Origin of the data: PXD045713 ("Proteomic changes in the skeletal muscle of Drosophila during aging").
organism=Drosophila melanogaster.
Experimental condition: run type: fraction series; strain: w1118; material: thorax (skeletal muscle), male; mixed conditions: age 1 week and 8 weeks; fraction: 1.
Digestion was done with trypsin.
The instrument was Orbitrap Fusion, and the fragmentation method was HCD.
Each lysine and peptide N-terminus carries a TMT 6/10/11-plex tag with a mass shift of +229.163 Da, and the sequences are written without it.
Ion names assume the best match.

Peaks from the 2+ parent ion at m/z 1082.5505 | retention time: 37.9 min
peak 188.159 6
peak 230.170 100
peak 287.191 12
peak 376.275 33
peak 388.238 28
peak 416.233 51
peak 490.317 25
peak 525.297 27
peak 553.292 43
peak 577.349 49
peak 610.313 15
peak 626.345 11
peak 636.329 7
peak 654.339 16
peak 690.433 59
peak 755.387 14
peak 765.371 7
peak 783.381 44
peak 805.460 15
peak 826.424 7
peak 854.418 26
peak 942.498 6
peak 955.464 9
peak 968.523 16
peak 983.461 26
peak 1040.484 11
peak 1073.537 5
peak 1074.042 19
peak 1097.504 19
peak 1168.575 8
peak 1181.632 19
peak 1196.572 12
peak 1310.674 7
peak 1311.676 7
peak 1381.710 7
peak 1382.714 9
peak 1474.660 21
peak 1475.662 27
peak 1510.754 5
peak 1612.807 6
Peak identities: tag ion 230.170, b1 287.191, y1 376.275, a2 388.238, b2 416.233, y2 490.317, a3 525.297, b3 553.292, y3 577.349, a4 626.345, b4-18 636.329, b4 654.339, y4 690.433, a5 755.387, b5-18 765.371, b5 783.381, y5 805.460, a6 826.424, b6 854.418, a7 955.464, y6 968.523, b7 983.461, b8 1040.484, precursor-18(2+) 1073.537, precursor-17(2+) 1074.042, b9 1097.504, a10 1168.575, y9 1181.632, b10 1196.572, y10 1310.674, y10 13C 1311.676, y11 1381.710, y11 13C 1382.714, b12 1474.660, b12 13C 1475.662, y12 1510.754
Sequence: GEHTEAEGGVYDISNK
Confidence in the match: 99%
Calculated mass: 2163.0850 Da; Error: +0.7 ppm; Explained intensity: 96%; Backbone bonds with an ion: 15 of 15; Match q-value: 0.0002; Species: Drosophila melanogaster